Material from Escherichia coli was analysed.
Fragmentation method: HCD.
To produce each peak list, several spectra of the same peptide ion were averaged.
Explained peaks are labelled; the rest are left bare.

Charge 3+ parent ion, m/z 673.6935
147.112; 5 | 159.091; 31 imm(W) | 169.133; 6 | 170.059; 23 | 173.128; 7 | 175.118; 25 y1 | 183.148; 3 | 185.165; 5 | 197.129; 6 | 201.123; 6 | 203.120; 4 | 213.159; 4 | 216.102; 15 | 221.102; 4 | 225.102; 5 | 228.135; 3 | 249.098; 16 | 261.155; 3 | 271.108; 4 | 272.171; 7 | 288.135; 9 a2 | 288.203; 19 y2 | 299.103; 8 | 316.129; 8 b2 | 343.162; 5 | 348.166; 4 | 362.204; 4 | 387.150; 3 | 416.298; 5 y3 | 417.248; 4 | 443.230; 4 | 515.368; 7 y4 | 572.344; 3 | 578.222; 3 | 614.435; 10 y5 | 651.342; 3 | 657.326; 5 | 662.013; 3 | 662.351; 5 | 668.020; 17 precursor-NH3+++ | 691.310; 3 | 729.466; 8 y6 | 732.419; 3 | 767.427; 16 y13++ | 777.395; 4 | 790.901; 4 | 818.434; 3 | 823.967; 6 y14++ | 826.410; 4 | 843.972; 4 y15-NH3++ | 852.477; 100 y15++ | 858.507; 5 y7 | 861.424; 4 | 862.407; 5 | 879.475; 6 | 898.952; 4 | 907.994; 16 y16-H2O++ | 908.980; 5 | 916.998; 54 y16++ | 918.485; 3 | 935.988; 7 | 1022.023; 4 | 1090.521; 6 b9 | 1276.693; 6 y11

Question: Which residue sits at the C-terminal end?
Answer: Arginine, symbol R.

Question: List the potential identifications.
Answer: WEGITRPYSAEDVVKLR [99%]

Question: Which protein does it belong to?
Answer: Isocitrate lyase (aceA, P0A9G6), residues 20 to 36.

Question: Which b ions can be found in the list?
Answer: b2 and b9.

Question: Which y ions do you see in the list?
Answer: y1, y2, y3, y4, y5, y6, y7, y11, y13, y14, y15 and y16.